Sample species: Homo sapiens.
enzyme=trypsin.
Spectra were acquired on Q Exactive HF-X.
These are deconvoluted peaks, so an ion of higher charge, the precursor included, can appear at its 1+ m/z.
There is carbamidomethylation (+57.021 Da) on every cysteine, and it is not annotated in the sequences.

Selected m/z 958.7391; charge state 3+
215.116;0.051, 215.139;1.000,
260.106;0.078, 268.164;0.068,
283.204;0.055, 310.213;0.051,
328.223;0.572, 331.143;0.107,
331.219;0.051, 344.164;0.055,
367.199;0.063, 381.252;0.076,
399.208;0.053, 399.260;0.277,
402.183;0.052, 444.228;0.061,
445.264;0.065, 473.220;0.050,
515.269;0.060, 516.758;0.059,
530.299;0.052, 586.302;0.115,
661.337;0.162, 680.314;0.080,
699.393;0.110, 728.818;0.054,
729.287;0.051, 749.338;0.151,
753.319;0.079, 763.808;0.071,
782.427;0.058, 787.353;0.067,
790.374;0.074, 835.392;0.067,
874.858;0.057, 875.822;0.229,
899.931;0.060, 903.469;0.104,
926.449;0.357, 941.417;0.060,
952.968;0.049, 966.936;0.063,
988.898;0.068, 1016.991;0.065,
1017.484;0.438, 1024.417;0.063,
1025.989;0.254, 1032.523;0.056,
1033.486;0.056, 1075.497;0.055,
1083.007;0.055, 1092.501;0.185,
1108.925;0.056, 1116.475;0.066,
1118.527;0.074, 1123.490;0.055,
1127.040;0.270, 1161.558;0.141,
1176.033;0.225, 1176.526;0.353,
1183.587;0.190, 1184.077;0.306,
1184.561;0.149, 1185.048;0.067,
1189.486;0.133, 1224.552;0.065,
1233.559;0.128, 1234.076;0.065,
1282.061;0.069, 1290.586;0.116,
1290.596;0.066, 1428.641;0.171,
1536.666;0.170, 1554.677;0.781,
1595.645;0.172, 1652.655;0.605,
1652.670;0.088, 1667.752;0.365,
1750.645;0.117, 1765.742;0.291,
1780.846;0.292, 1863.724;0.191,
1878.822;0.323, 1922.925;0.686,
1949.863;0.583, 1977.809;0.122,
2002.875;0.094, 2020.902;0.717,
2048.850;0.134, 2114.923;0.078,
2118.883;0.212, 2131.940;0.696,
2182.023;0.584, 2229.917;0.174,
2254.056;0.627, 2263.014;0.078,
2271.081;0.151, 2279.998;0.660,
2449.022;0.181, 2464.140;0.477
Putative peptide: TLLAMQAALLGS(+79.97)S(+79.97)S(+79.97)EEELESENRR
Match confidence: fairly high
Monoisotopic mass: 2873.1957 Da; Precursor mass error: -0.1 ppm; Matched intensity: 24%; From protein: DNA excision repair protein ERCC-5 (ERCC5, P28715); Protein positions: 344-367; Species: Homo sapiens; Precursor neutral mass: 2873.195 Da; Residues the ladder does not order: T1-L2, A7-S13, S20-E21
Fragment annotation: 331.22 y(2) +RR; 445.26 y(3) +N; 661.34 y(5) +SE; 790.37 y(6) +E; 903.47 y(7) +L; 1032.52 y(8) +E; 516.76 y(8)^2+; 1161.56 y(9) +E; 1290.60 y(10) +E; 729.29 y(11)^2+ +S(+79.97); 1108.93 y(18)^2+; 215.14 b(2) +TL; 328.22 b(3) +L; 399.26 b(4) +A; 530.30 b(5) +M; 680.31 y(11)-H3PO4^2+; 763.81 y(12)-H3PO4^2+; 1750.65 y(14)-H3PO4; 875.82 y(14)-H3PO4^2+; 1863.72 y(15)-H3PO4; 988.90 y(16)-H3PO4^2+; 1024.42 y(17)-H3PO4^2+; 2118.88 y(18)-H3PO4; 1189.49 y(20)-H3PO4^2+; 2449.02 y(21)-H3PO4; 310.21 b(3)-H2O; 381.25 b(4)-H2O; 782.43 b(8)-H2O; 331.14 AMQ internal; 402.18 AMQA internal; 444.23 LAMQ internal